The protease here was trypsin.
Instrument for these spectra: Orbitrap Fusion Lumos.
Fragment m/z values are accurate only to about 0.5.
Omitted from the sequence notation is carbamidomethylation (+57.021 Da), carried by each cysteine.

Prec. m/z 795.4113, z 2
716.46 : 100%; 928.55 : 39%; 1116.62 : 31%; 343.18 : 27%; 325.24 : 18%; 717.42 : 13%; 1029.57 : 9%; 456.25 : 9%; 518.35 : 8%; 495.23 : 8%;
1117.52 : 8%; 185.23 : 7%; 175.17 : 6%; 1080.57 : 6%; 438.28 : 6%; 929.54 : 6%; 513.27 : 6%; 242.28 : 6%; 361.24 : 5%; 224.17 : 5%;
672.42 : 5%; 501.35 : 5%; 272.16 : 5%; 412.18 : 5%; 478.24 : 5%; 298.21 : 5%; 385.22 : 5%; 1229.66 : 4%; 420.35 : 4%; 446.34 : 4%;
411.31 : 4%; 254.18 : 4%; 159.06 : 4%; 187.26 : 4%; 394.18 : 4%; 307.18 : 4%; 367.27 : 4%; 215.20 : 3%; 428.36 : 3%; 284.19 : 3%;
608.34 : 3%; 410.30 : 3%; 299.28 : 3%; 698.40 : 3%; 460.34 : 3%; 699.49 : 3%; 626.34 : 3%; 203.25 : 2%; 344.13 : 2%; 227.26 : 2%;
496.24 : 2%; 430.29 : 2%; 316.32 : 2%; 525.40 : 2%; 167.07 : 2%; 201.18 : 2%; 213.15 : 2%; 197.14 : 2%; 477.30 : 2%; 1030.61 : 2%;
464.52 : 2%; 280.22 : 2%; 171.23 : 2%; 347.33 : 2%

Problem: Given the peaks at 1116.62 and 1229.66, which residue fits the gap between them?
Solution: With a residue mass of 113.08, leucine or isoleucine (L/I) matches the gap of 113.04.

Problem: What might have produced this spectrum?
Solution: ASTTISTPDPTPFVR, high, 99%

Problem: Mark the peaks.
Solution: y1 +R (175.17); y4 +PFV (518.35); y6 +PT (716.46); y8 +PD (928.55); y9 +T (1029.57); y10 +S (1116.62); y11 +I (1229.66); b2 +AS (159.06); b4 +TT (361.24); y4-NH3 (501.35); y6-H2O (698.40); b3-H2O (242.28); b4-H2O (343.18); b5-H2O (456.25); a5 (446.34); y6 isotope (717.42); y8 isotope (929.54); y9 isotope (1030.61); y10 isotope (1117.52)